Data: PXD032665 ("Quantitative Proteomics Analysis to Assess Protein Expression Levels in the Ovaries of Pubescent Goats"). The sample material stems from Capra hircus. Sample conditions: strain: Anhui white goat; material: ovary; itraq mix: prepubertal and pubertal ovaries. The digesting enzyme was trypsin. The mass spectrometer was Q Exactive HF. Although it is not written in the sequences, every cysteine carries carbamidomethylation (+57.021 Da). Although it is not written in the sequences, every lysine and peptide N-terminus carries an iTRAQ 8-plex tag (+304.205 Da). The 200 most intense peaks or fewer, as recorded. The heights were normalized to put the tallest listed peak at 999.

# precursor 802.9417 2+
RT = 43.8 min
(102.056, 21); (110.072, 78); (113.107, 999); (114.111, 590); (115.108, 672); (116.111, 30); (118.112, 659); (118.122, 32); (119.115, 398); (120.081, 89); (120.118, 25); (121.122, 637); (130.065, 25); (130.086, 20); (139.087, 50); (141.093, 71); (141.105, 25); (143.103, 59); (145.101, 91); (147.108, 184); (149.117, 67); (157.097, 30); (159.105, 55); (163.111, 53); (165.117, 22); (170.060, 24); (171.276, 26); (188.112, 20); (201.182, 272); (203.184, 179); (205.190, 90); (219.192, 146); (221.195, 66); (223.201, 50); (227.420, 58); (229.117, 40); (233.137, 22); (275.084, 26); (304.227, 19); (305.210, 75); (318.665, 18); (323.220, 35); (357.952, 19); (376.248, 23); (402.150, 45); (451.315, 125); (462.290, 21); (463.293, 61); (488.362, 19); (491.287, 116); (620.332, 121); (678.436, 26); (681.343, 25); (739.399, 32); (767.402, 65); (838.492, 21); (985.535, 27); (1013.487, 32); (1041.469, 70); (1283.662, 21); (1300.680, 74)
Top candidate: WEFCNLK
Confidence: 99%
Modified residues: only the fixed ones
Calculated monoisotopic mass: 1603.8642 Da
Error: +2.9 ppm
Share of listed intensity explained: 67%
Bonds covered: 6 of 6
Protein match: Plasminogen (PLG, Q7M323)
Ion assignments:
  102.056 E immonium
  113.107 reporter
  114.111 reporter
  115.108 reporter
  116.111 reporter
  118.112 reporter
  118.122 reporter
  119.115 reporter
  120.118 reporter
  121.122 reporter
  305.210 cleaved tag
  451.315 y1
  463.293 a1
  491.287 b1
  620.332 b2
  678.436 y3
  739.399 a3
  767.402 b3
  985.535 y5
  1041.469 b5